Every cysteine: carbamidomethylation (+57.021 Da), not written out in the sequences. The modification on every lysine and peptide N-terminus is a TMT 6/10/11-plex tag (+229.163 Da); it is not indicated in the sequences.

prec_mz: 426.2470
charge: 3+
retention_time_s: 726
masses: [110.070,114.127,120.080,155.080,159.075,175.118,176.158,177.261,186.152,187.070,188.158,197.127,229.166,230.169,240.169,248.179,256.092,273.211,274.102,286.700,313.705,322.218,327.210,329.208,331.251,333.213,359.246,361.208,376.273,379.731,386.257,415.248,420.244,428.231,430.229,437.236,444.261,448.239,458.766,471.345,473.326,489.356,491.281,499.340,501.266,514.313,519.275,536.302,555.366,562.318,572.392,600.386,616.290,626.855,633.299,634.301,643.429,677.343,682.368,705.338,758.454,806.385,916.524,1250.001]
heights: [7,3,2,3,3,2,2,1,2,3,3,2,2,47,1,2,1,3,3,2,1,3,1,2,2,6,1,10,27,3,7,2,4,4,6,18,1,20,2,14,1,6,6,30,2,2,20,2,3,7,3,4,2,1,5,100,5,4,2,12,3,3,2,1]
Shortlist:
- METNVPK (favoured, 65%)
Neutral mass: 1275.719 Da
Matched peaks: 230.169 (cleaved tag), 286.700 (y3++), 333.213 (a1), 359.246 (y1-NH3), 361.208 (b1), 376.273 (y1), 420.244 (p-H2O+++), 458.766 (y6++), 473.326 (y2), 555.366 (y3-NH3), 572.392 (y3), 677.343 (a4), 705.338 (b4), 916.524 (y6)

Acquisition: The protease used was trypsin. Fragmentation by HCD.